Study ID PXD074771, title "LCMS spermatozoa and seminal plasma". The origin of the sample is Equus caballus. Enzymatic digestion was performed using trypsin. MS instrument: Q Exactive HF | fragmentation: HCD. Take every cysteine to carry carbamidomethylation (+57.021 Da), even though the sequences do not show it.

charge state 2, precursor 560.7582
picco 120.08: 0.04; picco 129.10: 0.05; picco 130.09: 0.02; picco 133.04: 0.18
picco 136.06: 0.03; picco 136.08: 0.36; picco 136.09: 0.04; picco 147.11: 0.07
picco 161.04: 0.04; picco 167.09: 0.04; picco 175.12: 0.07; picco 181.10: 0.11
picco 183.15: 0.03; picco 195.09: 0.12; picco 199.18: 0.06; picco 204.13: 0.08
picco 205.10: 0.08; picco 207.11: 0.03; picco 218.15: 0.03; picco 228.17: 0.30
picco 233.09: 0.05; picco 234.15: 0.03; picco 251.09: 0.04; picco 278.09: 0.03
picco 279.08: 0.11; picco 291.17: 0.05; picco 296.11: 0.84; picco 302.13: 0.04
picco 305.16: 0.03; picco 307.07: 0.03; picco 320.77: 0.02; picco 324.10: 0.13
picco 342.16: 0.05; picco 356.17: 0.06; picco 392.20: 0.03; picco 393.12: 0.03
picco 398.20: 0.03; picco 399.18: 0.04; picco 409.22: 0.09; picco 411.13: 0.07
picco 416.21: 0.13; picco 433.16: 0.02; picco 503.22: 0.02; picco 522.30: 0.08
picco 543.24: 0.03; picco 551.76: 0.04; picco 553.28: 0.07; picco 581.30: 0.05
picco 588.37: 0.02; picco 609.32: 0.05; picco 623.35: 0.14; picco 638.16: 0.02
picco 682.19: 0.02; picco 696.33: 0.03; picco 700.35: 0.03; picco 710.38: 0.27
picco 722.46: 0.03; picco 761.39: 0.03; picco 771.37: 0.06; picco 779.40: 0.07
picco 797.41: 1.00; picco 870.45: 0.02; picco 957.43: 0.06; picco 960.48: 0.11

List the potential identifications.
CYSSTLSFR
Certainty: 99%
Not ruled out: -

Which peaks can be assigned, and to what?
y1 +R 175.12 | y3 +SF 409.22 | y4 +L 522.30 | y5 +T 623.35 | y6 +S 710.38 | y7 +S 797.41 | y8 +Y 960.48 | b2 +CY 324.10 | b3 +S 411.13 | y2-NH3 305.16 | y3-NH3 392.20 | y7-H2O 779.40 | b3-H2O 393.12 | a1 133.04 | a2 296.11 | prec-H2O++ 551.76 | imm. F 120.08 | imm. Y 136.08

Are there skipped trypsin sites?
The peptide contains none.

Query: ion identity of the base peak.
mz=797.41; ion=y7; description=the last 7 residues (SSTLSFR), charge 1+